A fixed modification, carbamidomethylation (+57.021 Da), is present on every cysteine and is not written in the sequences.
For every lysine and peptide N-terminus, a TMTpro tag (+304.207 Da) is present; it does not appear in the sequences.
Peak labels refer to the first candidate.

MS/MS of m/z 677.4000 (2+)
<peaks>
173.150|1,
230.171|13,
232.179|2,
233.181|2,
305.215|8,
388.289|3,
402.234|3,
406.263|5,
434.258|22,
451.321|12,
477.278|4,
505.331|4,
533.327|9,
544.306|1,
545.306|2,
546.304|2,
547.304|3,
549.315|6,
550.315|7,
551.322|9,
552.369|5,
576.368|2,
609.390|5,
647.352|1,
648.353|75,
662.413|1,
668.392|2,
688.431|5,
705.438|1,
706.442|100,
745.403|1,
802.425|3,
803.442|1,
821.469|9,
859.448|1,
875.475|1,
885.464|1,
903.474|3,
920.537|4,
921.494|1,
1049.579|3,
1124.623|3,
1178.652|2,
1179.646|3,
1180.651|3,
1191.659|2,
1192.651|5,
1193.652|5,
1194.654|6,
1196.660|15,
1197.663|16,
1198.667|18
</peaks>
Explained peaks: {"cleaved tag": 305.215, "y5-H2O^2+": 402.234, "a1": 406.263, "b1": 434.258, "y1": 451.321, "a2": 505.331, "b2": 533.327, "y2": 552.369, "y3": 609.390, "b3": 648.353, "precursor-H2O^2+": 668.392, "y4-H2O": 688.431, "y4": 706.442, "b4": 745.403, "b5": 802.425, "y5": 821.469, "a6": 875.475, "b6-H2O": 885.464, "b6": 903.474, "y6": 920.537}
Hits:
1) EVDPGTK (high, 99%)
Mods: only the fixed ones | Molecular formula: C47[13C]14H102N10[15N]4O19 | Error: +4.3 ppm | Share of listed intensity explained: 66% | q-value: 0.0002 | Protein: LIM domain-containing protein 2 (LIMD2, Q9BT23) | Location: 119-125 | Observed mass: 1352.785 Da | Residues whose order the peaks leave open: none

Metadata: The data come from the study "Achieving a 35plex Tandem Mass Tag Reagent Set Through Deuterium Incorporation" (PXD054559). The sample was taken from Homo sapiens. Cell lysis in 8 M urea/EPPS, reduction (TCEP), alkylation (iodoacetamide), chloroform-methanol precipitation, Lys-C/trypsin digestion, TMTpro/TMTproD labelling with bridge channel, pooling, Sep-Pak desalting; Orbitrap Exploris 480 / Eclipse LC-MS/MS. Experimental condition: material: cells. Proteins were cut into peptides with trypsin. Fragmentation was carried out by HCD.